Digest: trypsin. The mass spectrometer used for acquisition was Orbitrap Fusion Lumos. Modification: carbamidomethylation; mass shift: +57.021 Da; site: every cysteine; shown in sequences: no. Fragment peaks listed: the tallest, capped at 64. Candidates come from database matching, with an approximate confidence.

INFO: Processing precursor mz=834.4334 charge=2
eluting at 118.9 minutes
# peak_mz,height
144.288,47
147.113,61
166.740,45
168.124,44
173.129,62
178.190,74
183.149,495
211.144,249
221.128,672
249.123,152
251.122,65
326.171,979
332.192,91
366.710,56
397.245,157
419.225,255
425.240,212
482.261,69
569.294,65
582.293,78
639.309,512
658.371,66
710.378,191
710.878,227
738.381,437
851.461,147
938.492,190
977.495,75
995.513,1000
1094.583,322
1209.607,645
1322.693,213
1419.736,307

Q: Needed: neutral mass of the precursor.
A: 1666.852 Da, i.e. (m/z − 1.00728) × 2.

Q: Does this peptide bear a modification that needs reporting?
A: No.

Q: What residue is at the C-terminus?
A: K, lysine.

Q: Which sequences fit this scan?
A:
  TFPLDVGSIVGYSGQK: 0.99

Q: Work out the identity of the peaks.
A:
995.513	y10
326.171	int. PLD
221.128	a2
1209.607	y12
639.309	y6
183.149	int. PL-CO
738.381	y7
1094.583	y11
1419.736	y14
419.225	y4
211.144	int. PL
710.878	y14²⁺ 13C
1322.693	y13
425.240	int. PLDV
710.378	y14²⁺
938.492	y9
249.123	b2
851.461	y8
332.192	y3
582.293	y5
977.495	y10-H2O
482.261	int. PLDVG
569.294	int. PLDVGS
147.113	y1

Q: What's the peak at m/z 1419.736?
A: Identity of m/z 1419.736: y14 - the last 14 residues (PLDVGSIVGYSGQK), charge 1+.

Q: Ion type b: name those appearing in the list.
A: b2.